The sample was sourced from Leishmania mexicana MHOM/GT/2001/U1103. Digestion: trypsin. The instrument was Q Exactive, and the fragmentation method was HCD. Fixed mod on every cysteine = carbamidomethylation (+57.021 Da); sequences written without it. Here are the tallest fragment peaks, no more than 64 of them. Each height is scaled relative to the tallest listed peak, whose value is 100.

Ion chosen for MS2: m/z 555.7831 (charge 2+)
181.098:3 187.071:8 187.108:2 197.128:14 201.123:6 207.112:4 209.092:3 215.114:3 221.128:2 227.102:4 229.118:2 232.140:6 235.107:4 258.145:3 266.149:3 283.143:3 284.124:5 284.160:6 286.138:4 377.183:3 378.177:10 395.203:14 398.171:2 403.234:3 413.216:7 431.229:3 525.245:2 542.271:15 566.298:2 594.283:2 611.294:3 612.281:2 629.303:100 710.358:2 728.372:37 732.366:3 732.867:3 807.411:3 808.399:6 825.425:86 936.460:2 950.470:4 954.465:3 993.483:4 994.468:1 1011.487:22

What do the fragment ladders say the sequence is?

The precursor's neutral mass is 1109.552 Da, given m/z 555.7831 and charge 2+.

y series (read from the C-terminus; start 19.018, water plus a proton):
y2 232.140: +213.122 = maybe G + R, or N + V; order not shown
y3 395.203: +163.063 = Y
y4 542.271: +147.068 = F
y5 629.303: +87.032 = S
y6 728.372: +99.069 = V
y7 825.425: +97.053 = P
y8 954.465: +129.040 = E
y9 1011.487: +57.022 = G
Between the last y ion and the whole peptide (MH+): 99.07 = V

Putting the steps together: VGEPVSFY(213.122 Da). This is not a full sequence.

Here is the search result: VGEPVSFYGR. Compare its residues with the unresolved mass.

The gap of 213.122 is GR, calculated 213.123.
Its calculated mass is 1109.551 Da, and the precursor gives 1109.552.

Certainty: 99%
Fragment matches: 629.30 = y5; 825.43 = y7; 728.37 = y6; 1011.49 = y9; 542.27 = y4; 395.20 = y3; 197.13 = int(PV); 378.18 = y3-NH3; 187.07 = int(GE); 413.22 = y7^2+; 284.16 = int(PVS); 232.14 = y2; 808.40 = y7-NH3; 284.12 = int(GEP); 286.14 = b3; 227.10 = int(EP); 993.48 = y9-H2O; 235.11 = int(SF); 207.11 = int(SF-CO); 807.41 = y7-H2O; 954.47 = y8; 258.15 = a3; 266.15 = int(PVS-H2O); 431.23 = int(PVSF); 209.09 = int(EP-H2O); 611.29 = y5-H2O; 215.11 = y2-NH3; 525.25 = y4-NH3; 612.28 = y5-NH3; 187.11 = int(VS); 710.36 = y6-H2O; 398.17 = int(SFY); 994.47 = y9-NH3